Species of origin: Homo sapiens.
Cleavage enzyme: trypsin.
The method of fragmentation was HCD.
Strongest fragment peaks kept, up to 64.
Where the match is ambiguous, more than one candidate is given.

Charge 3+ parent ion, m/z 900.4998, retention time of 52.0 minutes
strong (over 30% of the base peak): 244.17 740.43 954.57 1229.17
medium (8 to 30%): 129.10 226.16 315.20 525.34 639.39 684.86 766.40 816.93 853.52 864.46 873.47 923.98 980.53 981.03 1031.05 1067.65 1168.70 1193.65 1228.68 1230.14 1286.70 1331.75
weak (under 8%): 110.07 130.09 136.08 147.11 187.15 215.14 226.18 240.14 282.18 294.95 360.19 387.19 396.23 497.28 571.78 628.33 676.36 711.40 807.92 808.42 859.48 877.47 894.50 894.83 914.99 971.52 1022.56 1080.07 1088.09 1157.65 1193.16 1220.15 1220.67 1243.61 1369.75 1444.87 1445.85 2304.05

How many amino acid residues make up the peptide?
Residues: 24.

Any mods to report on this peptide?
No modifications to list.

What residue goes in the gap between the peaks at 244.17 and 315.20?
For a gap of 71.03, the match is alanine (A), with residue mass 71.04.

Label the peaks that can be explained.
147.11 (y1); 244.17 (y2); 315.20 (y3); 525.34 (y5); 639.39 (y6); 740.43 (y7); 853.52 (y8); 954.57 (y9); 1067.65 (y10); 1168.70 (y11); 1331.75 (y12); 1444.87 (y13); 387.19 (b3); 571.78 (b10²⁺); 628.33 (b11²⁺); 684.86 (b12²⁺); 766.40 (b13²⁺); 816.93 (b14²⁺); 873.47 (b15²⁺); 923.98 (b16²⁺); 980.53 (b17²⁺); 1031.05 (b18²⁺); 1088.09 (b19²⁺); 1193.16 (b21²⁺); 1228.68 (b22²⁺); 129.10 (y1-H2O); 130.09 (y1-NH3); 226.16 (y2-H2O); 240.14 (b2-H2O); 676.36 (b12-NH3²⁺); 807.92 (b14-H2O²⁺); 808.42 (b14-NH3²⁺); 864.46 (b15-H2O²⁺); 914.99 (b16-H2O²⁺); 971.52 (b17-H2O²⁺); 1022.56 (b18-NH3²⁺); 1220.15 (b22-NH3²⁺); 894.50 (parent-H2O³⁺); 894.83 (parent-NH3³⁺); 187.15 (int TI-CO); 215.14 (int TI); 282.18 (int PLA); 396.23 (int NPLA); 136.08 (imm Y); 981.03 (b17²⁺+i); 1193.65 (b21²⁺+i); 1229.17 (b22²⁺+i)

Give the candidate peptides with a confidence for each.
KEENGNQSRVILYTITLTNPLAPK
Est. probability: 0.99
Next best: none

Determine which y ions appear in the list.
y1, y2, y3, y5, y6, y7, y8, y9, y10, y11, y12 and y13.

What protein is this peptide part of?
Protein Aster-B (GRAMD1B, Q3KR37), residues 418 to 441.